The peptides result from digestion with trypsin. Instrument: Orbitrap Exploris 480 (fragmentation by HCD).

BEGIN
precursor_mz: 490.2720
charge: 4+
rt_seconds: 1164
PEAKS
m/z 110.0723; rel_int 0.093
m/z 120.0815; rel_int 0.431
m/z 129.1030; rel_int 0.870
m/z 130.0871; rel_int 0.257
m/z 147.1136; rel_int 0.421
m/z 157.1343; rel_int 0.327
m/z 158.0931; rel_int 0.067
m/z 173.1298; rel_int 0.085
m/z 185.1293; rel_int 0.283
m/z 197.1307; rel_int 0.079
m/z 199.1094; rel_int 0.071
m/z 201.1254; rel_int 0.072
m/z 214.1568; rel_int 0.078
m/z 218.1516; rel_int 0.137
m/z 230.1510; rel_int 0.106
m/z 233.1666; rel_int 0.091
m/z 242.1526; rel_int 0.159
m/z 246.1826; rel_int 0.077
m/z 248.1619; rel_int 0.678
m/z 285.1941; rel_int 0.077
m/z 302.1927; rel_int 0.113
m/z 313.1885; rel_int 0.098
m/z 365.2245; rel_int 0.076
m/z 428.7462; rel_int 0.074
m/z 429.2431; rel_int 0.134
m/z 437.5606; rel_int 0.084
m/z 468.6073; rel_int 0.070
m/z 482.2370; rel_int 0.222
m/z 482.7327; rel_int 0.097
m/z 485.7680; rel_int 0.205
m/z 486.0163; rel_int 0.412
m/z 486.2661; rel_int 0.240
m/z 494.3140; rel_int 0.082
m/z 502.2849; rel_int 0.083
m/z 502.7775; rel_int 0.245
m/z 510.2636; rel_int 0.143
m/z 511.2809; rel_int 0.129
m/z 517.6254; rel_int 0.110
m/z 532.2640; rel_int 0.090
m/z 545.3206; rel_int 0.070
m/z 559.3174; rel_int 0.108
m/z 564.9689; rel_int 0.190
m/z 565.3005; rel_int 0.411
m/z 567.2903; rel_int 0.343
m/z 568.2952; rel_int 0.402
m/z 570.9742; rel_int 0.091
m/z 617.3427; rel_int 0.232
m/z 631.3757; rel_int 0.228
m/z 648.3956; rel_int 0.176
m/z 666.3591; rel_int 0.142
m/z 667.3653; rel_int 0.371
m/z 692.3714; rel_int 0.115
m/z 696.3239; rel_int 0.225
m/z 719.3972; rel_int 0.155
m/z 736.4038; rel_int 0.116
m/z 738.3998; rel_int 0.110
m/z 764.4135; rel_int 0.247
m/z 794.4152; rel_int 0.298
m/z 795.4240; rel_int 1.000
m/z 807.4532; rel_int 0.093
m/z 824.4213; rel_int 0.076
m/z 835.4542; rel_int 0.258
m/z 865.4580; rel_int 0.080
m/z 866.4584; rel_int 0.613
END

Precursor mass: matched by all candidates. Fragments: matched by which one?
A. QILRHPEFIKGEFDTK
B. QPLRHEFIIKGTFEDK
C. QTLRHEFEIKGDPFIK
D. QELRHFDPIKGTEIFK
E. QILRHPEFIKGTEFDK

A, that is, QILRHPEFIKGEFDTK. b and y ions that find a matching peak: 10 for A, 4 for B, 1 for C, 1 for D and 7 for E.

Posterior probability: 99%
Peak assignments: immonium H at 110.0723; immonium F at 120.0815; y1-H2O at 129.1030; y1-NH3 at 130.0871; y1 at 147.1136; a2 at 214.1568; y2-H2O at 230.1510; b2 at 242.1526; y2 at 248.1619; b7-H2O++ at 428.7462; b7-NH3++ at 429.2431; y11+++ at 437.5606; prec-H2O++++ at 485.7680; prec-NH3++++ at 486.0163; prec-NH3++++ M+1 at 486.2661; b4-NH3 at 494.3140; b8-H2O++ at 502.2849; b8-NH3++ at 502.7775; y4 at 510.2636; b8++ at 511.2809; b9-NH3++ at 559.3174; b14+++ at 570.9742; b5-NH3 at 631.3757; b5 at 648.3956; y6 at 696.3239; y7 at 824.4213
Likely interfering peptide: IAGAVGFSTR, 2+, precursor 489.77. Ions: b2 at 185.1293; b4 at 313.1885; y5 at 567.2903; y6 at 666.3591; y8 at 794.4152; y9 at 865.4580